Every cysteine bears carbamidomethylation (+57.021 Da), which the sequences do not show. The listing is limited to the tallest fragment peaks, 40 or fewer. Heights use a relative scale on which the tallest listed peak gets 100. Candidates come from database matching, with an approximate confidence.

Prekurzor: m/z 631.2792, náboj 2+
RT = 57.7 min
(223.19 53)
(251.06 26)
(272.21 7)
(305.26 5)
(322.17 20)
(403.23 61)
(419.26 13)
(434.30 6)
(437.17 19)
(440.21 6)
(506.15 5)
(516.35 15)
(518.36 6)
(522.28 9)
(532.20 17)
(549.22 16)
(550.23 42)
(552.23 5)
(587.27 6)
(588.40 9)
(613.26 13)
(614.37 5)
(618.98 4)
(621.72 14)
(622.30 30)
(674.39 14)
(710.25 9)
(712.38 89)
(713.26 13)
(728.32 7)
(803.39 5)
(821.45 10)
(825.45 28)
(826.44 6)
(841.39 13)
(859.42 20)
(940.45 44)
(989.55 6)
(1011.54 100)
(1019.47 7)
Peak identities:
m/z 305.26: y3 +SAK
m/z 434.30: y4 +E
m/z 549.22: y5 +D
m/z 712.38: y6 +Y
m/z 825.45: y7 +I
m/z 940.45: y8 +D
m/z 1011.54: y9 +A
m/z 506.15: y9++
m/z 251.06: b2 +SY
m/z 322.17: b3 +A
m/z 437.17: b4 +D
m/z 550.23: b5 +I
m/z 419.26: b4-H2O
m/z 223.19: a2
m/z 522.28: a5
m/z 532.20: b5-H2O or y5-NH3
m/z 622.30: precursor-H2O++
m/z 826.44: y7 M+1
Top candidate: SYADIYDESAK (0.99)
PTMs: none; Monoisotopic mass: 1260.5510 Da; Precursor mass error: -5.7 ppm; Bonds covered: 7 of 10; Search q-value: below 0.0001; Protein match: ABC1 atypical kinase-like domain-containing protein (AB1Y20_015845, A0AB34JZP6); Position in protein: 342-352; Species: Prymnesium parvum; Order taken from the database: S1-Y2, S9-K11

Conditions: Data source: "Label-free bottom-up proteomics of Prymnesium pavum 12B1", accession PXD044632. Biological source: Prymnesium parvum. Recorded for this sample: strain: 12B1; material: lyophilized cell pellet; extract: tryptic peptides (urea/SDS lysate). Peptides were generated by digestion with trypsin. Recorded with CID fragmentation (instrument: Orbitrap Fusion). Expect fragment mass errors of up to 0.5 m/z.